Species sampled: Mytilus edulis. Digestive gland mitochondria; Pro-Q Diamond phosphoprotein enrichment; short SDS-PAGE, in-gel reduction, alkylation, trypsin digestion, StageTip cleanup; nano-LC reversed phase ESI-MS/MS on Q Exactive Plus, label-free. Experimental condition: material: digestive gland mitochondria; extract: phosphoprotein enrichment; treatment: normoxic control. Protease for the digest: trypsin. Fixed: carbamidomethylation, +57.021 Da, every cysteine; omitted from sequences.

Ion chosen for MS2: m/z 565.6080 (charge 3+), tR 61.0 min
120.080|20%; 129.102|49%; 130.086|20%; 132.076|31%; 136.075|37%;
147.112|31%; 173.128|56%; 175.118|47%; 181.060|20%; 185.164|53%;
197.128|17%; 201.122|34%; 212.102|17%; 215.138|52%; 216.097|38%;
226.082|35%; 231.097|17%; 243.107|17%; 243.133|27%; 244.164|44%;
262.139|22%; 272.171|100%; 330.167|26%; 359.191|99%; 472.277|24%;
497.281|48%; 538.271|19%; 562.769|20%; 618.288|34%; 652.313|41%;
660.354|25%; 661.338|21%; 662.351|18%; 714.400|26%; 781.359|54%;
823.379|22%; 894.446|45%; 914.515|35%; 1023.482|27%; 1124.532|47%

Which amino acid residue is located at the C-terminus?
R, that is, arginine.

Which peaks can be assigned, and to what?
175.118 y1
272.171 y2
538.271 y4
652.313 y5
781.359 y6
894.446 y7
1023.482 y8
1124.532 y9
562.769 y9++
243.107 b2
618.288 y10-NH3++
226.082 b2-NH3

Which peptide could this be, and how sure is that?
{"NQSLQTEIENHEPR": "99%"}

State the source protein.
Spectrin beta chain (MEDL_33066, A0A8S3SLQ4), residues 1438 to 1451.

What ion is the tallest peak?
The signal at m/z 272.171 corresponds to y2, namely the last 2 residues (PR), charge 1+.